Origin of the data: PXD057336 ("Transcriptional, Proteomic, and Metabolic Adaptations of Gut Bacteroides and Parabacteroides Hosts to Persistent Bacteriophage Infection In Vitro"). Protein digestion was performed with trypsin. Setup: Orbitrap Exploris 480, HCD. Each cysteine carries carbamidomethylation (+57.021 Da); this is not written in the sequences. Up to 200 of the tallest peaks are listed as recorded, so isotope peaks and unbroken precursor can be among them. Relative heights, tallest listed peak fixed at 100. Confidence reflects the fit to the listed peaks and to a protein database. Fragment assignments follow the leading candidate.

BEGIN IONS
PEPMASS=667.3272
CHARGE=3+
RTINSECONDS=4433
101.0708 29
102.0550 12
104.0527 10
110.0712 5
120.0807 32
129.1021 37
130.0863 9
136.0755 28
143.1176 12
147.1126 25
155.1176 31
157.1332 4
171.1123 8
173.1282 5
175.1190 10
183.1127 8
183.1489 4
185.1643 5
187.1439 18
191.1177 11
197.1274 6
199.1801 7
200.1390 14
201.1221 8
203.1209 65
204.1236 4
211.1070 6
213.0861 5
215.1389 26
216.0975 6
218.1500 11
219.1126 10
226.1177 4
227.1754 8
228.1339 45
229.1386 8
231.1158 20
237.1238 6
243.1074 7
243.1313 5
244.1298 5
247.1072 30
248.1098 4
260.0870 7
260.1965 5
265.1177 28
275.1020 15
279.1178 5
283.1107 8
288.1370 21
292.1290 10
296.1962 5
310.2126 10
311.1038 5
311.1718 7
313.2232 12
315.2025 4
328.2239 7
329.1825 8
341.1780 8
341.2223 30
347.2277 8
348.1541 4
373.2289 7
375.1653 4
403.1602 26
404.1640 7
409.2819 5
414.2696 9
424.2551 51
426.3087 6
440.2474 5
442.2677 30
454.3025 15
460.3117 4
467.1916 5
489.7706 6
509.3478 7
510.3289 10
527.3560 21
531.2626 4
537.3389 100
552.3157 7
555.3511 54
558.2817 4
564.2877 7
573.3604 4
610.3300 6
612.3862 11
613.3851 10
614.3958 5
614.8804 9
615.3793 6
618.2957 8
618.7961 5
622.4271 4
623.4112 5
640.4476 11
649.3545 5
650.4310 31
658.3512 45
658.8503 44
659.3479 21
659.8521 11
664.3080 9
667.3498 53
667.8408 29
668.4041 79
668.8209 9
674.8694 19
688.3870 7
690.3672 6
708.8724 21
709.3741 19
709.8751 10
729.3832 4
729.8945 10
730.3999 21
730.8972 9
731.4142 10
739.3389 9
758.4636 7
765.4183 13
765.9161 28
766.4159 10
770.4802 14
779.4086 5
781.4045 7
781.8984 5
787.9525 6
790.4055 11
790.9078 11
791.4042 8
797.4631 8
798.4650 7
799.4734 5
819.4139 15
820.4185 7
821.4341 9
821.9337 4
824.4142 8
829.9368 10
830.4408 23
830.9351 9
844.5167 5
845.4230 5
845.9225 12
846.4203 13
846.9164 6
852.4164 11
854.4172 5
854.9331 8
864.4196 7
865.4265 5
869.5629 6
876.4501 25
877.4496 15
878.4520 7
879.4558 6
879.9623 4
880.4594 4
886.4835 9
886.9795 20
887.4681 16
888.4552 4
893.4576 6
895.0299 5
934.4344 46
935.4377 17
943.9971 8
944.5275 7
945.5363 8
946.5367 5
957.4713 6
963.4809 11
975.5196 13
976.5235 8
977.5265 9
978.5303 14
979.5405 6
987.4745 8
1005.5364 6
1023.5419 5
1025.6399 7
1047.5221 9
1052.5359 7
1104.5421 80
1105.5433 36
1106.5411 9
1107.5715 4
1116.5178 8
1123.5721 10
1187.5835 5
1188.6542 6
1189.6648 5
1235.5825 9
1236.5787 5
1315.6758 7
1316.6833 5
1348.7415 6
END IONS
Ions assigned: 101.07 = immonium Q, 102.06 = a1, 104.05 = immonium M, 129.10 = y1-H2O, 130.09 = y1-NH3, 136.08 = immonium Y, 147.11 = y1, 200.14 = y2-H2O, 201.12 = y2-NH3, 218.15 = y2, 265.12 = a2, 275.10 = b2-H2O, 313.22 = y3-H2O, 403.16 = b3-H2O, 404.16 = b3-H2O isotope, 426.31 = y4-H2O, 440.25 = internal PDKV, 552.32 = y10 2+, 555.35 = y5-H2O, 573.36 = y5, 658.35 = y12 2+, 658.85 = y12 2+ isotope, 659.35 = y12 2+ 2nd isotope, 659.85 = y12 2+ 3rd isotope, 688.39 = y6, 708.87 = y13 2+, 709.37 = y13 2+ isotope, 709.88 = y13 2+ 2nd isotope, 781.40 = y14-H2O 2+, 790.41 = y14 2+, 790.91 = y14 2+ isotope, 791.40 = y14 2+ 2nd isotope, 845.42 = y15-H2O 2+, 845.92 = y15-NH3 2+, 846.42 = y15-NH3 2+ isotope, 846.92 = y15-NH3 2+ 2nd isotope, 876.45 = y8, 877.45 = y8 isotope, 878.45 = y8 2nd isotope, 879.46 = y8 3rd isotope, 975.52 = y9, 976.52 = y9 isotope, 977.53 = y9 2nd isotope
Hits: {"EYQYTPDKVGMDELLAK": "99%"}
Chemical formula: C89H138N20O30S | Explained intensity: 26% | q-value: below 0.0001 | Precursor neutral mass: 1998.960 Da | Residues whose order the peaks leave open: E1-Q3, P6-D7, G10-M11, E13-L15
Likely also present: VMGIDEDDISIK, charge 2, m/z 667.83; its peaks: 231.12 = b2, 260.20 = y2, 288.14 = b3, 347.23 = y3, 460.31 = y4, 690.37 = y6, 819.41 = y7, 934.43 = y8, 1047.52 = y9, 1104.54 = y10, 1235.58 = y11